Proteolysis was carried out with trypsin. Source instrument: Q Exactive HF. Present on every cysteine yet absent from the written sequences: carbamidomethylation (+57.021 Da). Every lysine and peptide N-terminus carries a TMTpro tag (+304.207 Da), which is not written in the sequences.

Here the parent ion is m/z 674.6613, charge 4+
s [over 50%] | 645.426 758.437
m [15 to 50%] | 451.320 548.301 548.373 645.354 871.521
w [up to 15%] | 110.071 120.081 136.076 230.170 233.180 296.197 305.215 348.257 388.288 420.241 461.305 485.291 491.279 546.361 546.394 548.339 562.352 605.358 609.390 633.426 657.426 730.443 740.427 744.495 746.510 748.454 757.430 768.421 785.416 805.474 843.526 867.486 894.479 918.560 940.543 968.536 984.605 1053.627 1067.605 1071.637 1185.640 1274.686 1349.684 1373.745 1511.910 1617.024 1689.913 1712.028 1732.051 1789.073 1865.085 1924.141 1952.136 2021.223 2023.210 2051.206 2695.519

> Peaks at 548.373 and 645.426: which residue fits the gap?
That is a gap of 97.053, so it matches proline (P) (residue mass 97.053).

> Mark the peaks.
- y1 +K, 451.32
- y2 +P, 548.37
- y3 +P, 645.43
- y4 +V, 744.50
- y8, 1511.91
- y10 +SL, 1712.03
- b1 +D, 420.24
- b2 +A, 491.28
- b3 +G, 548.30
- b4 +P, 645.35
- b5 +L, 758.44
- b6 +L, 871.52
- b7 +I, 984.61
- b8 +S, 1071.64
- b10 +LK, 1617.02
- b11 +D, 1732.05
- b12 +G, 1789.07
- b13 +Y, 1952.14
- b14 +V, 2051.21
- b5-H2O, 740.43
- b8-H2O, 1053.63
- a5, 730.44
- a6, 843.53
- a13, 1924.14
- a14, 2023.21
- int LK, 546.39
- int KD, 548.34
- int KDG, 605.36
- int SLK, 633.43
- int ISLK, 746.51
- int SLKD, 748.45
- int KDGY, 768.42
- imm. Y, 136.08
- intact tag, 305.22

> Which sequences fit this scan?
DAGPLLISLKDGYVPPK, probability 0.99

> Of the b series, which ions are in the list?
b1, b2, b3, b4, b5, b6, b7, b8, b10, b11, b12, b13 and b14.

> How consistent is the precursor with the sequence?
Taking 674.6608 as the calculated m/z, the error equals +0.7 ppm.